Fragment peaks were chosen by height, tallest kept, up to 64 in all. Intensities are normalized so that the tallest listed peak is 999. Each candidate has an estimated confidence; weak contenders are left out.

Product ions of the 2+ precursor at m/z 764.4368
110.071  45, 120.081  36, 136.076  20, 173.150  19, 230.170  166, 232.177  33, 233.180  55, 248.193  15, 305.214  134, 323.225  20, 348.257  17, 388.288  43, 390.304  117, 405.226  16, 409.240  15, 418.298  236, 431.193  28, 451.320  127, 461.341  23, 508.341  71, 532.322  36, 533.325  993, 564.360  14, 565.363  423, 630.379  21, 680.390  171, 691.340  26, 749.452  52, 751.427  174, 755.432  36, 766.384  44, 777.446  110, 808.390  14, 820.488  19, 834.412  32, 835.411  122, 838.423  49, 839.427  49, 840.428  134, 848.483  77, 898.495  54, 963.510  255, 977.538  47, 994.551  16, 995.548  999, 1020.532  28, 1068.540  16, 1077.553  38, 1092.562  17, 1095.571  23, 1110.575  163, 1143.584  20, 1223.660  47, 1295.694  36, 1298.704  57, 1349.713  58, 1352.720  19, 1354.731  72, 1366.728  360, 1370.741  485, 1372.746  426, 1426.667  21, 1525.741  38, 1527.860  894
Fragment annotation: 120.081 immonium F, 305.214 tag ion, 390.304 a1, 418.298 b1, 431.193 internal DPFA, 451.320 y1, 508.341 y2, 533.325 b2, 565.363 y3, 630.379 b3, 680.390 y4, 749.452 a4, 751.427 y5, 755.432 precursor-H2O²⁺, 777.446 b4, 820.488 a5, 848.483 b5, 898.495 y6, 963.510 b6, 977.538 y7-H2O, 995.548 y7, 1020.532 b7, 1077.553 b8, 1092.562 y8-H2O, 1110.575 y8, 1527.860 precursor
Top hit: [+304.2071]-LDPFADGGK[+304.2071] 99%
Modified residues: a TMTpro tag on the N-terminus and a TMTpro tag on K9 | Molecular formula: C57[13C]14H112N12[15N]4O20 | Theoretical neutral mass: 1526.8590 Da | Intensity explained: 66% | Bonds covered: 8 of 8 | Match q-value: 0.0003

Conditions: Species: Rattus norvegicus. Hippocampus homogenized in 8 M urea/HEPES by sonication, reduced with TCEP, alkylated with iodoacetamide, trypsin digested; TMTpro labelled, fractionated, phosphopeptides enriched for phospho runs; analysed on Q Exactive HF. Recorded for this sample: material: hippocampus; time: young adult (8 weeks old at start); tmt mix: ethanol gavage and water gavage rats; fraction: 4. Proteins were subjected to digestion with trypsin. Spectrometer: Q Exactive HF.